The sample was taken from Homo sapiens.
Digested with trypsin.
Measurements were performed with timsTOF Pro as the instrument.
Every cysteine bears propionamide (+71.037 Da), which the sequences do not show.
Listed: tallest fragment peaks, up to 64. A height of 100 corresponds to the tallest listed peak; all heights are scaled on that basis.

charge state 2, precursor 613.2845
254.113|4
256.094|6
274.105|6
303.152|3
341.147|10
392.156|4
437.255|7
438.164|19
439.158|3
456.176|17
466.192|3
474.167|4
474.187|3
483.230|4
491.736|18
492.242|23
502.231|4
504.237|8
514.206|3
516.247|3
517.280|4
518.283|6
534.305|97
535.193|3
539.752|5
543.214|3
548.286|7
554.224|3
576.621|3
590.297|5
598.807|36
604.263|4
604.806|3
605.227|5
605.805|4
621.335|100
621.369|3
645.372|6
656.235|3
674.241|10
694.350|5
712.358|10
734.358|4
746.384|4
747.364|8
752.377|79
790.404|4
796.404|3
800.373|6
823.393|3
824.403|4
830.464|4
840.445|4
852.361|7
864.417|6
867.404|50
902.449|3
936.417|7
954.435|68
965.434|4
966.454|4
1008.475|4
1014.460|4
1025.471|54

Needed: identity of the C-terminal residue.
Residue: arginine (R).

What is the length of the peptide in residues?
It has 11 residues.

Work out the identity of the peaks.
| m/z | ion |
|---|---|
| 254.113 | b3-H2O |
| 256.094 | int ASD-H2O |
| 274.105 | int ASD |
| 341.147 | b4-H2O |
| 437.255 | y3 |
| 456.176 | b5-H2O |
| 474.187 | b5 |
| 504.237 | y9-H2O++ |
| 517.280 | y4-NH3 |
| 534.305 | y4 |
| 539.752 | y10-H2O++ |
| 605.227 | b6 |
| 621.335 | y5 |
| 674.241 | b7-H2O |
| 734.358 | y6-H2O |
| 752.377 | y6 |
| 867.404 | y7 |
| 936.417 | y8-H2O |
| 954.435 | y8 |
| 1025.471 | y9 |

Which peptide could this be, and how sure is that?
- EAASDMSPYVR: very high, 99%

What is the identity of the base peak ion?
m/z: 621.335 | Ion: y5 | Description: the last 5 residues (SPYVR), charge 1+

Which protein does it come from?
AP-3 complex subunit beta-2 (AP3B2, Q13367), residues 152 to 162.